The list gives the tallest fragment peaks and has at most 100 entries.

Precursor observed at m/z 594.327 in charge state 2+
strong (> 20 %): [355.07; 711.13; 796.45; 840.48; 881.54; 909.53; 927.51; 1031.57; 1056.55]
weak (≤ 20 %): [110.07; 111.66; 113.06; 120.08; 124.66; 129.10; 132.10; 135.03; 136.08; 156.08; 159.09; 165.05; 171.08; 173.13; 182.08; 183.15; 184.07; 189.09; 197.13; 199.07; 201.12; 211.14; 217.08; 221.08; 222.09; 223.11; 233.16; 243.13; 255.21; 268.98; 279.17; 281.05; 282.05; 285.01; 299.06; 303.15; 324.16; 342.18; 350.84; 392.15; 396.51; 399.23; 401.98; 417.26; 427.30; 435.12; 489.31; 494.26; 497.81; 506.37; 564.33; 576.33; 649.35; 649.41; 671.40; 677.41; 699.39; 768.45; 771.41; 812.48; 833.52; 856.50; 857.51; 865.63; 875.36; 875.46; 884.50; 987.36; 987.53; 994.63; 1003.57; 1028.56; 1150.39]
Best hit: FIRFLYSEL, 0.98
Share of listed intensity explained: 20%
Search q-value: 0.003
Source protein: Double-stranded RNA-specific adenosine deaminase (ADAR, P55265)
Organism: Homo sapiens
Observed mass: 1186.639 Da
Fragment matches: 132.10 -> y1, 417.26 -> b3, 564.33 -> b4, 677.41 -> b5, 840.48 -> b6, 927.51 -> b7, 1056.55 -> b8, 243.13 -> y2-H2O, 233.16 -> a2, 812.48 -> a6, 1028.56 -> a8, 120.08 -> Imm-F, 136.08 -> Imm-Y

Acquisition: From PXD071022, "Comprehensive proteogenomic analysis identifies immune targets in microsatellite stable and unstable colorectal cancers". Sample organism: Homo sapiens. Digestion protocol: none (no protease). Mass spectrometer: Orbitrap Ascend.